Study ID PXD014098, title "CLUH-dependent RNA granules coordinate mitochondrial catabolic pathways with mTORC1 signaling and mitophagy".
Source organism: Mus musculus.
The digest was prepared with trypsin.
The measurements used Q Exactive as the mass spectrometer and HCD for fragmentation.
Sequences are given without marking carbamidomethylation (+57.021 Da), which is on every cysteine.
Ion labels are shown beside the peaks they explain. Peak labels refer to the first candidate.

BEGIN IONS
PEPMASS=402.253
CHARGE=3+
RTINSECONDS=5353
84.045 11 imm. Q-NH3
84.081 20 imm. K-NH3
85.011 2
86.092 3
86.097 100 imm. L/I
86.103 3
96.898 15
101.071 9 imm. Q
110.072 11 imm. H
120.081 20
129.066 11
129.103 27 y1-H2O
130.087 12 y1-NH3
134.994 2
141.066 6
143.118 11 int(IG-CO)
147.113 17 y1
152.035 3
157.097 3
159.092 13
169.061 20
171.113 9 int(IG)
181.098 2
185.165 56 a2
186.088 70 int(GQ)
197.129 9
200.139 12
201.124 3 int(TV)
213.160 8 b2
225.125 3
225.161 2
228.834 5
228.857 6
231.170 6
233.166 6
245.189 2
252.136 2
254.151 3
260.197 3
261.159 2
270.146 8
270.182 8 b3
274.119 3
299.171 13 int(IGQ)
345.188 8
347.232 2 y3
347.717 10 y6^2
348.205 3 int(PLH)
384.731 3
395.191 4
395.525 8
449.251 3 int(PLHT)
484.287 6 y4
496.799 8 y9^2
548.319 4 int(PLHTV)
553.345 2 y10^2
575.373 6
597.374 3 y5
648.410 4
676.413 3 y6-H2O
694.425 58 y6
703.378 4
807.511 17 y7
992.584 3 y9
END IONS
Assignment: VIGQLPLHTVK
Chance of being right: 99%
Monoisotopic mass: 1203.7339 Da; Matched intensity: 71%; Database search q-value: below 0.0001; Protein match: E3 ubiquitin-protein ligase RNF149 (Rnf149, Q3U2C5); Location: 242-252; Order taken from the database: T9-V10